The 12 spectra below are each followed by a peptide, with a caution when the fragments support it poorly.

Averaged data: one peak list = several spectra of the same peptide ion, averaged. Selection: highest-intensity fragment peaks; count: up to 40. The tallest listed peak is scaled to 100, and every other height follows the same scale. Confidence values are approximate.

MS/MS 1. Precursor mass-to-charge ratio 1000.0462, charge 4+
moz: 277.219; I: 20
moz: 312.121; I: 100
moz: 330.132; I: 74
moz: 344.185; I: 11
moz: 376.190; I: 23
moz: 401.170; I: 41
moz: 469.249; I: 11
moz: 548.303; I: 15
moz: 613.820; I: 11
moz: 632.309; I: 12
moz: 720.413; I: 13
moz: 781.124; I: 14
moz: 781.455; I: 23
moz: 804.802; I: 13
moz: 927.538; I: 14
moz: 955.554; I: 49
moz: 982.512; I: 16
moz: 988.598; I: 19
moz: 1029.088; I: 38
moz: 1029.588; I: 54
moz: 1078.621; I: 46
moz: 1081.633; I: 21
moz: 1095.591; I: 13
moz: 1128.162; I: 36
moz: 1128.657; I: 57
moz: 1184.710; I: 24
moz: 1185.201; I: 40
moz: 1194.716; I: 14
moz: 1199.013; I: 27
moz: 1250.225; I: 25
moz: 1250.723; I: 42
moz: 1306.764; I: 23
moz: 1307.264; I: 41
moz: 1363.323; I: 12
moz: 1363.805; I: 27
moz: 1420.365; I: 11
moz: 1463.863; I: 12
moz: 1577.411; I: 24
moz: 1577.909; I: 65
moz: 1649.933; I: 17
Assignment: AATGAPAQGSPM(+15.99)SLILM(+15.99)LVVFGLIFYFMILRPQQKR - low; alternatively AATGAPAQGSP(+15.99)M(+15.99)SLILMLVVFGLIFYFMILRPQQKR - very low
Ions assigned for the leading candidate:
955.55 → y15++
1029.09 → y16++
1078.62 → y17++
1128.16 → y18++
1184.71 → y19++
469.25 → b6
1029.59 → y16++ isotope
1128.66 → y18++ isotope
1185.20 → y19++ isotope

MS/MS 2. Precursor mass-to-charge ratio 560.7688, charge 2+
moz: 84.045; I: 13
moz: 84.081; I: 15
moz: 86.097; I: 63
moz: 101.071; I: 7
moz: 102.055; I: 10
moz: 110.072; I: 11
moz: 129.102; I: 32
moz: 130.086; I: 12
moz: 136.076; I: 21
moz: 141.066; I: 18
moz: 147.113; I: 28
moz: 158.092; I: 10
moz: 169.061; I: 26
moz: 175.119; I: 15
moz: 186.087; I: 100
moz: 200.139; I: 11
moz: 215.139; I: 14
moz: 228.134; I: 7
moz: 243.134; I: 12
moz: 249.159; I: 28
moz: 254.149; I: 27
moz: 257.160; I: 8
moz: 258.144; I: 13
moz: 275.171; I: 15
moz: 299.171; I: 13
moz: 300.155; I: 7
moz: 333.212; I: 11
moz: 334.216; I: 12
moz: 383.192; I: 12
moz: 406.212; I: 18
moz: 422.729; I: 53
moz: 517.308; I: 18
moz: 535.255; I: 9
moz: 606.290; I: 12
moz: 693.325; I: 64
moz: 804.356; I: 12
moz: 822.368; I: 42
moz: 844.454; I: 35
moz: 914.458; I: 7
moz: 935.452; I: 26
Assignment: ANLESAEMQK - high
Ions assigned:
147.11 → y1
275.17 → y2
406.21 → y3
535.26 → y4
606.29 → y5
693.33 → y6
822.37 → y7
935.45 → y8
186.09 → b2
299.17 → b3
129.10 → y1-H2O
130.09 → y1-NH3
257.16 → y2-H2O
258.14 → y2-NH3
804.36 → y7-H2O
169.06 → b2-NH3
158.09 → a2
200.14 → internal NL-CO
215.14 → internal LE-CO
228.13 → internal NL
243.13 → internal LE
84.05 → imm(E-H2O)
84.08 → imm(K-NH3)
86.10 → imm(L/I)
101.07 → imm(Q)
102.06 → imm(E)

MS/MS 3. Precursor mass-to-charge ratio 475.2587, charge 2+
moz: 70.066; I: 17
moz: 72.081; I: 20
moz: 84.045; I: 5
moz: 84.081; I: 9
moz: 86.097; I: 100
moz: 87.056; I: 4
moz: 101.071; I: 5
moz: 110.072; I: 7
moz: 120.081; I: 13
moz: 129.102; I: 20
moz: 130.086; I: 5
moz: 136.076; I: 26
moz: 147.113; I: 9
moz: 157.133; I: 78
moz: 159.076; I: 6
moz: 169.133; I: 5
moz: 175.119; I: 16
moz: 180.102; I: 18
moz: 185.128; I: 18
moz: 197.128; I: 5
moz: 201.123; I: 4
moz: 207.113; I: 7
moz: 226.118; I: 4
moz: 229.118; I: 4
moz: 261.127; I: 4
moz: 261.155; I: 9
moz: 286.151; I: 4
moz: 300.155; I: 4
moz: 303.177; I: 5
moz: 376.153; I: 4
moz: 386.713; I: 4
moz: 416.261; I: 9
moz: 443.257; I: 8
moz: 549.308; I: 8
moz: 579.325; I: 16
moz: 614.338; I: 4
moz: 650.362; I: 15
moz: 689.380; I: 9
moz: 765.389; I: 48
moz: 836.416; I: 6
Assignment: ALN(+0.98)AYLQR - high
Ions assigned:
175.12 → y1
303.18 → y2
416.26 → y3
579.33 → y4
650.36 → y5
765.39 → y6
185.13 → b2
300.16 → b3
286.15 → y2-NH3
157.13 → a2
201.12 → internal LN(+0.98)-CO
229.12 → internal LN(+0.98)
84.05 → imm(Q-NH3)
86.10 → imm(L/I)
101.07 → imm(Q)
136.08 → imm(Y)

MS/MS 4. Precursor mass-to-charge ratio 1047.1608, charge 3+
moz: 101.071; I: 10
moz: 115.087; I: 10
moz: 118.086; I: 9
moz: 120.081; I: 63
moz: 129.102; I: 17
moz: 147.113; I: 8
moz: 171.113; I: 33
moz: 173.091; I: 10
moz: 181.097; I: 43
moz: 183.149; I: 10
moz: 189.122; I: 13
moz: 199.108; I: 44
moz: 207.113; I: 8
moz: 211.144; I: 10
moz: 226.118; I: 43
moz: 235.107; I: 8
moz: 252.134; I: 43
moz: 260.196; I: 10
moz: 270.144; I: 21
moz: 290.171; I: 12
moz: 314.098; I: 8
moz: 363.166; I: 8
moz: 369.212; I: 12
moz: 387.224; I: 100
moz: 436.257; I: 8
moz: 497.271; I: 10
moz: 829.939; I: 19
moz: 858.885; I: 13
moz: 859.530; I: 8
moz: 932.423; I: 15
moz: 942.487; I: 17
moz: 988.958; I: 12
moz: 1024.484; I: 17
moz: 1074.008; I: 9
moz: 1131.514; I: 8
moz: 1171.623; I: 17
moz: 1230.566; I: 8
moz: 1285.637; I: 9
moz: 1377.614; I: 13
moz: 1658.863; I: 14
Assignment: AADNKKPVNSWTC(+57.02)EDFLAVDESFQPTAV - fairly high
Ions assigned:
118.09 → y1
189.12 → y2
290.17 → y3
387.22 → y4
858.89 → b15++
932.42 → b16++
988.96 → b17++
1024.48 → b18++
1074.01 → b19++
1131.51 → b20++
171.11 → y2-H2O
369.21 → y4-H2O
497.27 → y5-H2O
1230.57 → b22-H2O++
115.09 → a2
173.09 → internal TA
181.10 → internal PT-H2O
199.11 → internal PT
207.11 → internal SF-CO
226.12 → internal QP
235.11 → internal SF
252.13 → internal PTA-H2O
270.14 → internal PTA
363.17 → internal SFQ
101.07 → imm(Q)
120.08 → imm(F)

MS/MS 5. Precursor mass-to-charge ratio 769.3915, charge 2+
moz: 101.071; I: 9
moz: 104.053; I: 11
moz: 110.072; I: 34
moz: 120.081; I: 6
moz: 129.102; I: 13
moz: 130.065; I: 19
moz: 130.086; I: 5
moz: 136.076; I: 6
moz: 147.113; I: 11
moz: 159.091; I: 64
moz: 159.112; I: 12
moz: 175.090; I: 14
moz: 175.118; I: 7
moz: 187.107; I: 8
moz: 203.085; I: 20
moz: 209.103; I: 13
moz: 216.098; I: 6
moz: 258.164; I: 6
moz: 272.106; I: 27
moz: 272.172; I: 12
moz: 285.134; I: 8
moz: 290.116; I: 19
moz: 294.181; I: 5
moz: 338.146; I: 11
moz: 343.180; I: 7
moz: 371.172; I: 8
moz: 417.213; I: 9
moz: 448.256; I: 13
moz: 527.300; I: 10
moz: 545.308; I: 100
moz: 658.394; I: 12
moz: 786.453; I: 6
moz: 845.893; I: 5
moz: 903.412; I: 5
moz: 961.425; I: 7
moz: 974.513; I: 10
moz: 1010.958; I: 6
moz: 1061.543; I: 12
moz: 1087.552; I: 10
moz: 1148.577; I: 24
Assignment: AEHIDWQAIGEIR - fairly high
Ions assigned:
175.12 → y1
658.39 → y6
786.45 → y7
1087.55 → y9
338.15 → b3
101.07 → imm(Q)
110.07 → imm(H)
159.09 → imm(W)

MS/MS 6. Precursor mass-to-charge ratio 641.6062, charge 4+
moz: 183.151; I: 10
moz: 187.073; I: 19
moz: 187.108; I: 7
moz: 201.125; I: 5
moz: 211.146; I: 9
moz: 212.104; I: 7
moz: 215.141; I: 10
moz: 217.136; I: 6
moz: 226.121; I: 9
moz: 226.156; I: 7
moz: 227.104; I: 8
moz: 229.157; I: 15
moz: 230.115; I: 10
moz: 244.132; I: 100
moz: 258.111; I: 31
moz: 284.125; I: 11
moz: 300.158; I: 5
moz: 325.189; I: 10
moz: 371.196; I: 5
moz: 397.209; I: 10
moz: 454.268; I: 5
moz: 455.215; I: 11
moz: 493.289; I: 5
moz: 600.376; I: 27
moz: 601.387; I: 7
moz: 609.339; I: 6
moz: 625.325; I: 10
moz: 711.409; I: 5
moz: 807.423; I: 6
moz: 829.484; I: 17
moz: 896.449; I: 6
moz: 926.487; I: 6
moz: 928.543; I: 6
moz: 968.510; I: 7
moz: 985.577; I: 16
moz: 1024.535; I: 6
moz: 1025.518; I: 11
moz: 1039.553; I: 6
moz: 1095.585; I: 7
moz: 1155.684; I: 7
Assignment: ADALAGWVNHFLLGLGVTQPKLDK - fairly high
Ions assigned:
600.38 → y5
829.48 → y7
985.58 → y9
493.29 → y9++
1155.68 → y11
187.07 → b2
258.11 → b3
371.20 → b4
244.13 → y2-H2O
711.41 → y6-NH3
230.12 → a3
201.13 → internal VT
226.12 → internal QP
226.16 → internal PK
300.16 → internal DAL
454.27 → internal PKLD
601.39 → y5 isotope

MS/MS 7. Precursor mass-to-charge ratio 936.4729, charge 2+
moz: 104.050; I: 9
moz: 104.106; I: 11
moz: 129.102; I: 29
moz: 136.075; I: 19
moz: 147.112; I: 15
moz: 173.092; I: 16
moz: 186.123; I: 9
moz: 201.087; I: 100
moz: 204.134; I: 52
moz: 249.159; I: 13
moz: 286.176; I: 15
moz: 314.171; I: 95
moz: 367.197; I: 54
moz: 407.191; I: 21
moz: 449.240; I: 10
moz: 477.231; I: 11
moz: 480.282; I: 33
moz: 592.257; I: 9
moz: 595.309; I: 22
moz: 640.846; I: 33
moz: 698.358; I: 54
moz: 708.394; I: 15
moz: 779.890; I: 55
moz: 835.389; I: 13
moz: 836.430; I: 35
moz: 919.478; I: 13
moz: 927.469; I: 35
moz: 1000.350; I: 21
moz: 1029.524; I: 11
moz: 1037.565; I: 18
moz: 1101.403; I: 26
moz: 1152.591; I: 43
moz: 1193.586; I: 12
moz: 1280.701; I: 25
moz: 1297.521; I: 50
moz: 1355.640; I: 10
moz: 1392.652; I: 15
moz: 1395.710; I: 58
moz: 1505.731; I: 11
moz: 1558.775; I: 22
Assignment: AEIYN(+0.98)KDSNKLDLYGK - high
Ions assigned:
147.11 → y1
204.13 → y2
367.20 → y3
480.28 → y4
595.31 → y5
708.39 → y6
1037.57 → y9
1152.59 → y10
640.85 → y11++
1395.71 → y12
698.36 → y12++
1558.78 → y13
779.89 → y13++
836.43 → y14++
201.09 → b2
314.17 → b3
477.23 → b4
592.26 → b5
835.39 → b7
1392.65 → b12
129.10 → y1-H2O
186.12 → y2-H2O
173.09 → a2
286.18 → a3
449.24 → a4
927.47 → prec-H2O++
407.19 → internal YN(+0.98)K
136.08 → imm(Y)

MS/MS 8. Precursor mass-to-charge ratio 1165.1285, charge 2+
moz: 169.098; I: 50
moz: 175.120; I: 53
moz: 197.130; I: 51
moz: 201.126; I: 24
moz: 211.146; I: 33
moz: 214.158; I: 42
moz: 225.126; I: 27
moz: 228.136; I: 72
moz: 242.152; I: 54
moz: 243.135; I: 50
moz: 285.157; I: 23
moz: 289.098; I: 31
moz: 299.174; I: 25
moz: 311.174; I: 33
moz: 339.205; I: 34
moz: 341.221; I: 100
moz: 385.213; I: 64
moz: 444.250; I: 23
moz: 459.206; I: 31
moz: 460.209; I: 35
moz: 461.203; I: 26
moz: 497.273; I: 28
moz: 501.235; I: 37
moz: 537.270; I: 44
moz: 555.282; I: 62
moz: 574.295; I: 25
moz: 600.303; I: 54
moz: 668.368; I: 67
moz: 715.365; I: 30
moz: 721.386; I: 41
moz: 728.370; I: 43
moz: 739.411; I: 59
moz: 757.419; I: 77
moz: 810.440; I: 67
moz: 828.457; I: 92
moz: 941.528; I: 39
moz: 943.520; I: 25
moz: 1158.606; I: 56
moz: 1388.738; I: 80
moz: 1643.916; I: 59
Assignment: AALESTLAAITESLKEGDAVQLV - fairly high
Ions assigned:
1388.74 → y13
1643.92 → y16
385.21 → b4
757.42 → b8
828.46 → b9
941.53 → b10
341.22 → y3-H2O
555.28 → b6-H2O
668.37 → b7-H2O
739.41 → b8-H2O
810.44 → b9-H2O
299.17 → internal AVQ

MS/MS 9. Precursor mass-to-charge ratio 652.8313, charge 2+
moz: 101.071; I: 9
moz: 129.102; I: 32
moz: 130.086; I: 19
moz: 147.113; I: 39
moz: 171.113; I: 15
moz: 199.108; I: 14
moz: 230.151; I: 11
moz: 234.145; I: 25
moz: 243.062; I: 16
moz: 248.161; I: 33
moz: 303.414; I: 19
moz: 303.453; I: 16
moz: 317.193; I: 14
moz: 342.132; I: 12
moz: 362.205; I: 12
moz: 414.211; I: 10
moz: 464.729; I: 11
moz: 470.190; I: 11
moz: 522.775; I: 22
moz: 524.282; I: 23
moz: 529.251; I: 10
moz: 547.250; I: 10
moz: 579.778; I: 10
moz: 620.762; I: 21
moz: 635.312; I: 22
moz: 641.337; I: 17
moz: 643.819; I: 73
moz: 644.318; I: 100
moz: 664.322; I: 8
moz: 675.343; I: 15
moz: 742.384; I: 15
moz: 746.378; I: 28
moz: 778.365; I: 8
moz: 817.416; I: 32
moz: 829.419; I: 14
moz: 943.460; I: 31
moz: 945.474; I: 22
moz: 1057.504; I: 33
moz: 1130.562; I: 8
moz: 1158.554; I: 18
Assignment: AADRLNTSNNTK - high
Ions assigned:
147.11 → y1
248.16 → y2
362.21 → y3
664.32 → y6
778.37 → y7
524.28 → y9++
414.21 → b4
641.34 → b6
742.38 → b7
829.42 → b8
943.46 → b9
1057.50 → b10
529.25 → b10++
1158.55 → b11
579.78 → b11++
129.10 → y1-H2O
130.09 → y1-NH3
230.15 → y2-H2O
1130.56 → a11
643.82 → prec-H2O++
644.32 → prec-NH3++

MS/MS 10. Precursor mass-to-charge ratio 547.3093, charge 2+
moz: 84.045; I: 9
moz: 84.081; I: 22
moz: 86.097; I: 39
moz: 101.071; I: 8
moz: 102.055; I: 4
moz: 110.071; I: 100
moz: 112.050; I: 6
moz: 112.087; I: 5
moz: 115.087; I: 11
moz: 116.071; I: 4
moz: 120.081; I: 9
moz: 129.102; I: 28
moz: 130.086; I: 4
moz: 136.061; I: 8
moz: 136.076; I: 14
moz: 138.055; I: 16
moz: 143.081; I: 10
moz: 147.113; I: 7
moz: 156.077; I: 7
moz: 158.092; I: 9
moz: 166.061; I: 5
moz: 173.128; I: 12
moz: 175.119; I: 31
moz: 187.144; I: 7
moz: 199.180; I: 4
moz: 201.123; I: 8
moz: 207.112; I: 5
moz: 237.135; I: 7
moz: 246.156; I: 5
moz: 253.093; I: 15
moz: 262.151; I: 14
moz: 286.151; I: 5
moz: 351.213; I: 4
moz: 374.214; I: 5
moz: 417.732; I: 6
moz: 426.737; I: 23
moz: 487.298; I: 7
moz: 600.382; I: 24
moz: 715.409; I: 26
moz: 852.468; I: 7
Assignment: AAVHN(+0.98)LLAQR - high
Ions assigned:
175.12 → y1
374.21 → y3
487.30 → y4
600.38 → y5
715.41 → y6
852.47 → y7
426.74 → y7++
143.08 → b2
158.09 → y1-NH3
286.15 → y2-NH3
115.09 → a2
237.14 → internal VH
253.09 → internal HN(+0.98)
84.05 → imm(Q-NH3)
86.10 → imm(L/I)
101.07 → imm(Q)
110.07 → imm(H)
112.09 → imm(R-NH3)

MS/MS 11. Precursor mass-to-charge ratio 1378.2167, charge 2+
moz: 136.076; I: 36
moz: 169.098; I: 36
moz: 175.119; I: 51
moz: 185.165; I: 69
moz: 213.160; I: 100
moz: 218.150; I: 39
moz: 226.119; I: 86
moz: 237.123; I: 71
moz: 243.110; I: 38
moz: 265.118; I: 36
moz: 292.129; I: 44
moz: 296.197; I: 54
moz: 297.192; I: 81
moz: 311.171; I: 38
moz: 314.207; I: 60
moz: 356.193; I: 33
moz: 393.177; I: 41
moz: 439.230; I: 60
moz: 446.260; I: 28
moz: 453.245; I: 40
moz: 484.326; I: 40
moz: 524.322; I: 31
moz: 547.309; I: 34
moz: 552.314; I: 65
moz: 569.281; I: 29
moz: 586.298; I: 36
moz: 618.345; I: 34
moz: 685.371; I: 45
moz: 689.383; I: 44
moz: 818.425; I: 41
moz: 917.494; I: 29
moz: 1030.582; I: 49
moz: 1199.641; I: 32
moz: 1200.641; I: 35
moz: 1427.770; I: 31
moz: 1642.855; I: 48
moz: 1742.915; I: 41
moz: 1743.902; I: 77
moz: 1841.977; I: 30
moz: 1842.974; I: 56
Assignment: AGVPAGVFN(+0.98)VVTGSAGAVGNELTSN(+0.98)PLVR - low; alternatively AGVPAGVFN(+0.98)VVTGSAGAVGN(+0.98)ELTSNPLVR - very low
Ions assigned for the leading candidate:
175.12 → y1
484.33 → y4
1200.64 → y11
1427.77 → y14
1642.86 → y17
1743.90 → y18
1842.97 → y19
453.25 → b6
552.31 → b7
524.32 → a7
226.12 → internal PAG

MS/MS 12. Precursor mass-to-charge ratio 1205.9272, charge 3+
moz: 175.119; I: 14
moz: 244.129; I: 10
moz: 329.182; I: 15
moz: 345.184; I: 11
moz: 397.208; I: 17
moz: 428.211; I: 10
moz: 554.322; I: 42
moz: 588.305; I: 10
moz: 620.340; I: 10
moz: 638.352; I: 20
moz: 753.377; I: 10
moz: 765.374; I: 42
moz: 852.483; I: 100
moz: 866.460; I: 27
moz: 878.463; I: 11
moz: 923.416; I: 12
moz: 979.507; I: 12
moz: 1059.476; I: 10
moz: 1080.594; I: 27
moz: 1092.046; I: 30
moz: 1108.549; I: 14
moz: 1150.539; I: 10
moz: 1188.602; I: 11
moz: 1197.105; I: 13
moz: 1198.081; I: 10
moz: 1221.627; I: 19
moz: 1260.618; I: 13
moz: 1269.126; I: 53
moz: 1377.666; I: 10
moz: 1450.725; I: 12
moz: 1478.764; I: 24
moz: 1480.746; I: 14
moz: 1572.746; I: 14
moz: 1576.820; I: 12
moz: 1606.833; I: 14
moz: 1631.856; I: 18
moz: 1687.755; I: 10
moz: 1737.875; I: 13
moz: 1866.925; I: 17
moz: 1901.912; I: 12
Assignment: AKEDNIEMQGTVLETLPN(+0.98)TMFRVELENGHVVT - very low; alternatively AKEDNIEMQGTVLETLPNTMFRVELEN(+0.98)GHVVT - very low
Ions assigned for the leading candidate:
1631.86 → y14
1150.54 → y20++
329.18 → b3
1059.48 → b9
1260.62 → b22++
979.51 → y9-H2O
1572.75 → b28-NH3++

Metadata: Origin (species): Escherichia coli. Acquired with HCD fragmentation.